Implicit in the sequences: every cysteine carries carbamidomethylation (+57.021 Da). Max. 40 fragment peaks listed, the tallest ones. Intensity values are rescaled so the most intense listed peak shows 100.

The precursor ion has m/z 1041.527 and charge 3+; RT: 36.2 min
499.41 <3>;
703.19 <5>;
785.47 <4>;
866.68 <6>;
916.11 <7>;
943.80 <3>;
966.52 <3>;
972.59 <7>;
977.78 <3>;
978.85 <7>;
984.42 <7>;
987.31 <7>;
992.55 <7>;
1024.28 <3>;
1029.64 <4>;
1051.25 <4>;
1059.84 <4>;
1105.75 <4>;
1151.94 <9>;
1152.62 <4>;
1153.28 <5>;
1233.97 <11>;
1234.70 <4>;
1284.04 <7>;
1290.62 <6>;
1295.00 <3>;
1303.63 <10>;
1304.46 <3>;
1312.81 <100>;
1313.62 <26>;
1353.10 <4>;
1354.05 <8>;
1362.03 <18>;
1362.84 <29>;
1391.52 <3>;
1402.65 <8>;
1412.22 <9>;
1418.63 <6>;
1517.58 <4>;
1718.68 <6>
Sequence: TAQVVGTYNAGETVYYN(+0.98)GKITTGGTTWLR
Estimated confidence: 0.90
Molecular formula: C139H212N36O46 | Calculated monoisotopic mass: 3121.5356 Da | Share of listed intensity explained: 55% | Bond coverage: 12 of 28 | Neutral mass: 3121.559 Da
Peak labels:
499.41 <3> (b5);
703.19 <5> (unassigned);
785.47 <4> (unassigned);
866.68 <6> (y15++);
916.11 <7> (y16++);
943.80 <3> (unassigned);
966.52 <3> (y17++);
972.59 <7> (unassigned);
977.78 <3> (unassigned);
978.85 <7> (unassigned);
984.42 <7> (y27+++);
987.31 <7> (unassigned);
992.55 <7> (y9);
1024.28 <3> (unassigned);
1029.64 <4> (unassigned);
1051.25 <4> (unassigned);
1059.84 <4> (y19++);
1105.75 <4> (y10);
1151.94 <9> (y21++);
1152.62 <4> (unassigned);
1153.28 <5> (unassigned);
1233.97 <11> (y22++ or y11);
1234.70 <4> (unassigned);
1284.04 <7> (y23++);
1290.62 <6> (y12);
1295.00 <3> (unassigned);
1303.63 <10> (y24-H2O++);
1304.46 <3> (unassigned);
1312.81 <100> (y24++);
1313.62 <26> (unassigned);
1353.10 <4> (unassigned);
1354.05 <8> (unassigned);
1362.03 <18> (y25++);
1362.84 <29> (unassigned);
1391.52 <3> (b14);
1402.65 <8> (unassigned);
1412.22 <9> (unassigned);
1418.63 <6> (unassigned);
1517.58 <4> (unassigned);
1718.68 <6> (unassigned)

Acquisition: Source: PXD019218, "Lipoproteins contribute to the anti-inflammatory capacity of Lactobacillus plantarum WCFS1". The sample was prepared from Lactiplantibacillus plantarum WCFS1. Recorded for this sample: strain: WCFS1; material: culture supernatant proteins; medium: chemically defined medium; extract: TCA precipitation, SDS-PAGE gel slices; genotype: wild type; fraction: gel slice 2. For digestion, trypsin was used. The instrument was LTQ Orbitrap, and the fragmentation method was CID. Fragment m/z values are accurate only to about 0.5.